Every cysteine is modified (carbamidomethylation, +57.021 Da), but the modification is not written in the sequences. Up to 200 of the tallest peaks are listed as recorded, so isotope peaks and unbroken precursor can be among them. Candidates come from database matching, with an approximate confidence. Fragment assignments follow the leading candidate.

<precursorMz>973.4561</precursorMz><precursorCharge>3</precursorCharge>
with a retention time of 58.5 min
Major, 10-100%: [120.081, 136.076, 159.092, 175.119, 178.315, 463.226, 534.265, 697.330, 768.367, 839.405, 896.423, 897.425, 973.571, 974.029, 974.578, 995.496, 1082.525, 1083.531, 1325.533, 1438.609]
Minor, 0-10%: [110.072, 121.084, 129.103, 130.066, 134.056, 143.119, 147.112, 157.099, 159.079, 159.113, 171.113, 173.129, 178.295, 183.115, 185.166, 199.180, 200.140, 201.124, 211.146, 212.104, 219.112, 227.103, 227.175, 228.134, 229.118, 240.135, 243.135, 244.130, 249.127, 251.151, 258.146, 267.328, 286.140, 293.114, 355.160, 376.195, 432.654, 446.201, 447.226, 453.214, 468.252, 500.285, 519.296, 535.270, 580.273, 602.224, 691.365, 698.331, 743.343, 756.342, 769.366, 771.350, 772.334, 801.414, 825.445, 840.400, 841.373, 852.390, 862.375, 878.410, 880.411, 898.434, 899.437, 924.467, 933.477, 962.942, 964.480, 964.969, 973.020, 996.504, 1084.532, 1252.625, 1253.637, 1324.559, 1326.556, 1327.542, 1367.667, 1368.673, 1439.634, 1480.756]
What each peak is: y(1) +R at 175.119, y(3) +SN at 376.195, y(4) +S at 463.226, y(5) +A at 534.265, y(6) +Y at 697.330, y(7) +A at 768.367, y(8) +A at 839.405, y(9) +G at 896.423, y(10) +V at 995.496, y(11) +S at 1082.525, y(13) +GL at 1252.625, y(14) +D at 1367.667, y(15) +I at 1480.756, b(6) at 602.224, b(8) +GL at 772.334, b(13) at 1325.533, b(14) +I at 1438.609, y(4)-NH3 at 446.201, y(9)-H2O at 878.410, a(2) at 159.079, internal VG-CO at 129.103, internal GL-CO at 143.119, internal VG at 157.099, internal GL at 171.113, internal LS-CO at 173.129, internal LS-H2O at 183.115, internal II-CO at 199.180, internal LS at 201.124, internal II at 227.175, internal VGA at 228.134, internal ID at 229.118, internal GLS-H2O at 240.135, internal EI at 243.135, internal SVG at 244.130, internal GLS at 258.146, internal IDG at 286.140, internal YE at 293.114, imm Y at 136.076, imm W at 159.092, y(5) 13C at 535.270, y(6) 13C at 698.331, y(7) 13C at 769.366, y(9) 13C at 897.425, y(9) 13C2 at 898.434, y(9) 13C3 at 899.437, y(10) 13C at 996.504, y(11) 13C at 1083.531, y(11) 13C2 at 1084.532, y(13) 13C at 1253.637, y(14) 13C at 1368.673
Suggested sequence: AN(+0.98)GDGWGLSSSYEIIDGLSVGAAYASSNR [0.90]
Mods: deamidation on N2 | Formula: C125H188N34O47 | Calculated monoisotopic mass: 2917.3366 Da | Mass error: +3.4 ppm | Intensity explained: 58% | Backbone bonds with an ion: 16 of 28 | Measured neutral mass: 2917.346 Da

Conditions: Proteolysis was carried out with trypsin. The instrument in this experiment was Orbitrap Fusion Lumos; ions were fragmented by HCD.